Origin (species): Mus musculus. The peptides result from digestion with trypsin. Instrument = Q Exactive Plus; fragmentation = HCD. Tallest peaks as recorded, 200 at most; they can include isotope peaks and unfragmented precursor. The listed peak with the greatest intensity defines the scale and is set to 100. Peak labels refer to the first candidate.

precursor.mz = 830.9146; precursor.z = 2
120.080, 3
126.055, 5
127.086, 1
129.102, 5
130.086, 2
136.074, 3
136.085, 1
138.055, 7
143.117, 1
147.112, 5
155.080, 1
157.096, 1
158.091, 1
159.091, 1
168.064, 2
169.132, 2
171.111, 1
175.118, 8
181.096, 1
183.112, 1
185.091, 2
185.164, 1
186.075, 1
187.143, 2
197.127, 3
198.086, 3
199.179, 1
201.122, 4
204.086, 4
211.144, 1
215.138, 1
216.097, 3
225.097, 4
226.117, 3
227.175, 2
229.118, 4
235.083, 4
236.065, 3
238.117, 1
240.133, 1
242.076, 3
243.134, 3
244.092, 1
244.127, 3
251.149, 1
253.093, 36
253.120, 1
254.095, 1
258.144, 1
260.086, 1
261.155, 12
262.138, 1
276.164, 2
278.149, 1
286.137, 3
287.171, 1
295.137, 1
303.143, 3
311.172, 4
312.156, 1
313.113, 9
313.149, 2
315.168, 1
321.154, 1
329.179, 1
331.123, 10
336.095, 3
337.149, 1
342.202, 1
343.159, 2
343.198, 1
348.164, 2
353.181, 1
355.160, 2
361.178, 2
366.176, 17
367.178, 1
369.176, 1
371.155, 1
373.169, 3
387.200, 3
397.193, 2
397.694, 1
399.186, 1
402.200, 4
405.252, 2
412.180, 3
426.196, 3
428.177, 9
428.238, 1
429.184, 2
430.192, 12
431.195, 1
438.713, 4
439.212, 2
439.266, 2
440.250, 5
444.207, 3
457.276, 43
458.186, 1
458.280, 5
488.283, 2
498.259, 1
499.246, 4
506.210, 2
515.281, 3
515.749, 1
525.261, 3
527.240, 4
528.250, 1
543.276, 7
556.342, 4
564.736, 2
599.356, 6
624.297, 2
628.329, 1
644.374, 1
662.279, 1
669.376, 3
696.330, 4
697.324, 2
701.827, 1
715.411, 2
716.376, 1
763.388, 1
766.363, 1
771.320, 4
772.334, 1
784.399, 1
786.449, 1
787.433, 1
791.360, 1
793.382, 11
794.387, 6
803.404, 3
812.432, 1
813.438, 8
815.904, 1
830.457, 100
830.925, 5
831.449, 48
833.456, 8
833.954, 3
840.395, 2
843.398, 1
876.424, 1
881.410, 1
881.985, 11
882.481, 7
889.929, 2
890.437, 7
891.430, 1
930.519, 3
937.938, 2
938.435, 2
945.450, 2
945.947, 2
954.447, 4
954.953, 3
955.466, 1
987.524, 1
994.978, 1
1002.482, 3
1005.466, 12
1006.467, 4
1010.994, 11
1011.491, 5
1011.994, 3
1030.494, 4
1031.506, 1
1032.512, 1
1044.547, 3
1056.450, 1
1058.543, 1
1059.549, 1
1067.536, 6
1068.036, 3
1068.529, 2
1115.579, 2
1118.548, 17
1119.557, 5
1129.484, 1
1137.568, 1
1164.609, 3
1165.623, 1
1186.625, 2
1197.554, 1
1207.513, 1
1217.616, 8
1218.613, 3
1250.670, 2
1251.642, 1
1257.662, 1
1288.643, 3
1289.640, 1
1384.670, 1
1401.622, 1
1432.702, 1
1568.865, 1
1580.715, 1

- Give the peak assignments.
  [(129.10, "y1-18"), (130.09, "y1-17"), (147.11, "y1"), (198.09, "int. GSA-18"), (201.12, "a2"), (216.10, "int. GSA"), (229.12, "b2"), (242.08, "int. N[+0.9840]GS-18"), (244.13, "y2-17"), (258.14, "a3"), (260.09, "int. N[+0.9840]GS"), (261.16, "y2"), (286.14, "b3"), (311.17, "int. PVN"), (315.17, "int. GSAV"), (331.12, "int. N[+0.9840]GSA"), (343.20, "y3-17"), (355.16, "b4-18"), (373.17, "b4"), (426.20, "b5-18"), (439.27, "y4-18"), (440.25, "y4-17"), (444.21, "b5"), (457.28, "y4"), (458.28, "y4 13C"), (515.28, "a6"), (525.26, "b6-18"), (543.28, "b6"), (556.34, "y5"), (716.38, "y6"), (803.40, "y7"), (890.44, "y8"), (945.45, "b10"), (1005.47, "y9"), (1006.47, "y9 13C"), (1118.55, "y10"), (1119.56, "y10 13C"), (1217.62, "y11"), (1218.61, "y11 13C"), (1288.64, "y12"), (1289.64, "y12 13C"), (1432.70, "y14")]

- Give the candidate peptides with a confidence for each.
  IN[+0.9840]GSAVIDSSC[+57.0215]VPVNK [0.98]

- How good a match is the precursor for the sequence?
  With a calculated m/z of 830.9142, the error comes to +0.5 ppm.